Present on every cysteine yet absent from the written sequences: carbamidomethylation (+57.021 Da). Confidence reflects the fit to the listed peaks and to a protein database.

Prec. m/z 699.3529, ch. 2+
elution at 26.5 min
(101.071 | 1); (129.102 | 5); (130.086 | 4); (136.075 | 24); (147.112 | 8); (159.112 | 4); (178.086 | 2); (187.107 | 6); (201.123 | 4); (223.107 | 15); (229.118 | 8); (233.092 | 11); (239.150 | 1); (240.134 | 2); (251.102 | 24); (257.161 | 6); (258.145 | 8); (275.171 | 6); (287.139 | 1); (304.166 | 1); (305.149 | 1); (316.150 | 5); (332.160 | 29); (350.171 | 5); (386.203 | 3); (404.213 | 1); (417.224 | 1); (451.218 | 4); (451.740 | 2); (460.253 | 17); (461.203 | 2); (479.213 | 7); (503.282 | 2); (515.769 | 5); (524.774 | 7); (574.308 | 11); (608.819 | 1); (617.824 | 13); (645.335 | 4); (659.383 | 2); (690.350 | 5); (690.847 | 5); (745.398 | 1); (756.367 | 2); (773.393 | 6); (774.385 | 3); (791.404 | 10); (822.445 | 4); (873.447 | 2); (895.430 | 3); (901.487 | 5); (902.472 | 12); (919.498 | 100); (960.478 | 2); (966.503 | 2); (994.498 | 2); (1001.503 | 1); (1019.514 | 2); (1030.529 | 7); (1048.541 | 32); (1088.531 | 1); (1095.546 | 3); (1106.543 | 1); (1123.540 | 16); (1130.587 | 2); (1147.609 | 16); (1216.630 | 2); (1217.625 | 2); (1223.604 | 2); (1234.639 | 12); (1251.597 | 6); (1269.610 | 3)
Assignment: YSVEPYRVEQK
Match confidence: firm, 99%
PTMs: none | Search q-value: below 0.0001 | Source protein: DNA-directed RNA polymerase subunit alpha (rpoA, A0A2G8I966) | Residues: 182-192 | Species: Prevotella intermedia | Neutral mass: 1396.691 Da | Residues whose order the peaks leave open: none
Peak identities: 147.112 [y1]; 275.171 [y2]; 404.213 [y3]; 503.282 [y4]; 659.383 [y5]; 822.445 [y6]; 919.498 [y7]; 460.253 [y7^2]; 1048.541 [y8]; 524.774 [y8^2]; 1147.609 [y9]; 574.308 [y9^2]; 1234.639 [y10]; 617.824 [y10^2]; 251.102 [b2]; 350.171 [b3]; 479.213 [b4]; 895.430 [b7]; 994.498 [b8]; 1123.540 [b9]; 1251.597 [b10]; 129.102 [y1-H2O]; 130.086 [y1-NH3]; 257.161 [y2-H2O]; 258.145 [y2-NH3]; 386.203 [y3-H2O]; 901.487 [y7-H2O]; 902.472 [y7-NH3]; 451.740 [y7-NH3^2]; 1030.529 [y8-H2O]; 515.769 [y8-H2O^2]; 1130.587 [y9-NH3]; 1216.630 [y10-H2O]; 1217.625 [y10-NH3]; 608.819 [y10-H2O^2]; 233.092 [b2-H2O]; 332.160 [b3-H2O]; 461.203 [b4-H2O]; 223.107 [a2]; 451.218 [a4]; 966.503 [a8]; 1095.546 [a9]; 1223.604 [a10]; 690.350 [prec-H2O^2]; 690.847 [prec-NH3^2]; 159.112 [internal SV-CO]; 187.107 [internal SV]; 201.123 [internal VE-CO]; 229.118 [internal VE]; 316.150 [internal SVE]; 417.224 [internal PYR]; 645.335 [internal PYRVE]; 773.393 [internal PYRVEQ]; 101.071 [imm(Q)]; 136.075 [imm(Y)]

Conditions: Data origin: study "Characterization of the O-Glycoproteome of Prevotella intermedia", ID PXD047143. The sample derives from Prevotella intermedia ATCC 25611 = DSM 20706. Sample conditions: strain: ATCC 25611. Proteins were digested with trypsin. MS used: Orbitrap Fusion Lumos.